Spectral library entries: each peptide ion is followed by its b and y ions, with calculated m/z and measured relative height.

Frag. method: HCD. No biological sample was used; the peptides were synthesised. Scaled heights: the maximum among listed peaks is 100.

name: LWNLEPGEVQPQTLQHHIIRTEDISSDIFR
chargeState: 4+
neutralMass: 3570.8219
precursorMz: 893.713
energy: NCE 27
Mz: [175.119, 300.171, 414.214, 435.271, 527.298, 656.340, 753.393, 802.756, 837.446, 851.450, 919.979, 972.837, 984.008, 1004.505, 1040.550, 1081.516, 1091.074, 1091.560, 1195.640, 1203.630, 1267.659, 1458.752]
intensity: [8.0, 44.0, 56.0, 8.0, 20.0, 28.0, 4.0, 8.0, 12.0, 8.0, 8.0, 100.0, 8.0, 8.0, 8.0, 4.0, 4.0, 16.0, 8.0, 44.0, 4.0, 4.0]
label: ["y1", "b2", "b3", "y3", "b4", "b5", "b6", "y20+++", "y7", "y14++", "y15++", "y25+++", "y16++", "b17++", "y17++", "y9", "y18++", "y28+++", "b20++", "y20++", "y21++", "y25++"]

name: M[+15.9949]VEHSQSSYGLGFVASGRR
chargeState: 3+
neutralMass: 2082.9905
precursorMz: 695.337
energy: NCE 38
Mz: [175.119, 247.111, 323.193, 376.154, 396.727, 425.238, 475.274, 510.291, 546.311, 591.823, 600.245, 635.339, 678.855, 742.884, 786.400, 849.469, 854.929, 919.451, 1019.574, 1122.452]
intensity: [60.0, 16.0, 4.0, 14.0, 2.0, 9.0, 8.0, 10.0, 14.0, 8.0, 4.0, 22.0, 25.0, 39.0, 100.0, 10.0, 33.0, 22.0, 3.0, 4.0]
label: ["y1", "b2", "y6++", "b3", "y7++", "y8++", "y4", "y10++", "y5", "y11++", "b5", "y12++", "y13++", "y14++", "y15++", "y8", "y16++", "y17++", "y10", "b10"]

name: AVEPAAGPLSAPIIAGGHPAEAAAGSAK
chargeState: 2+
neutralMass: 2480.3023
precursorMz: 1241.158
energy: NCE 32
Mz: [171.113, 300.155, 305.182, 362.203, 397.208, 433.241, 468.245, 504.278, 539.282, 575.315, 596.304, 654.339, 704.357, 759.407, 794.926, 806.441, 872.447, 893.473, 943.510, 964.510, 972.021, 1007.539, 1009.506, 1066.528, 1091.584, 1123.549, 1156.106, 1194.586, 1307.670, 1517.807, 1588.844, 1609.870, 1675.876, 1886.013, 1943.035]
intensity: [15.0, 7.0, 3.0, 10.0, 3.0, 14.0, 6.0, 6.0, 13.0, 10.0, 13.0, 3.0, 4.0, 11.0, 3.0, 6.0, 72.0, 5.0, 25.0, 13.0, 11.0, 8.0, 11.0, 8.0, 45.0, 31.0, 3.0, 30.0, 18.0, 100.0, 21.0, 4.0, 20.0, 9.0, 11.0]
label: ["b2", "b3", "y3", "y4", "b4", "y5", "b5", "y6", "b6", "y7", "b7", "y15++", "y8", "y17++", "y18++", "b9", "y10", "b10", "y21++", "b11", "y22++", "y23++", "y11", "y12", "y25++", "y13", "y26++", "y14", "y15", "y17", "y18", "b18", "y19", "y21", "y22"]

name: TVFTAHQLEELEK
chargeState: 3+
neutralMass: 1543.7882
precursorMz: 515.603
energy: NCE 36
Mz: [147.113, 201.123, 276.155, 348.192, 389.239, 513.267, 514.264, 518.282, 548.785, 599.309, 647.325, 672.843, 722.378, 760.409, 888.467, 1025.526, 1027.521, 1096.563, 1197.611]
intensity: [73.0, 81.0, 47.0, 3.0, 30.0, 100.0, 2.0, 26.0, 33.0, 32.0, 24.0, 51.0, 6.0, 45.0, 45.0, 26.0, 1.0, 18.0, 3.0]
label: ["y1", "b2", "y2", "b3", "y3", "y8++", "b9++", "y4", "y9++", "y10++", "y5", "y11++", "y12++", "y6", "y7", "y8", "b9", "y9", "y10"]